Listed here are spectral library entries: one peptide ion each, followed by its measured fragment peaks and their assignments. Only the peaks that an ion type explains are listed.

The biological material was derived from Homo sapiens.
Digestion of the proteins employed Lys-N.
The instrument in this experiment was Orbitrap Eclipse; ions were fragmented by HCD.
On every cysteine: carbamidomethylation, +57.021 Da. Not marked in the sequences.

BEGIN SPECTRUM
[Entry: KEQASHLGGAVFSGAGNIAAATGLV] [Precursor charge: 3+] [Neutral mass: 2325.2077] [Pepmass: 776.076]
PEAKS
120.081:5 Imm-F
143.118:12 int(LG-CO)
171.113:9 int(LG)
231.170:10 y2
272.161:7 int(TGL)
490.250:18 b10++
539.785:17 b11++
613.319:11 b12++
656.828:6 b13++
657.335:8 b13++ M+1
685.346:12 b14++
720.862:15 b15++
749.376:20 b16++
794.410:6 b7
797.888:8 b17-NH3++
806.396:100 b17++
862.938:28 b18++
889.950:6 b19-NH3++
898.459:27 b19++
933.974:19 b20++
969.489:8 b21++
979.496:6 b10
1048.530:9 b23++
1078.563:10 b11
1225.634:7 b12
END SPECTRUM
Confidence in the match: confident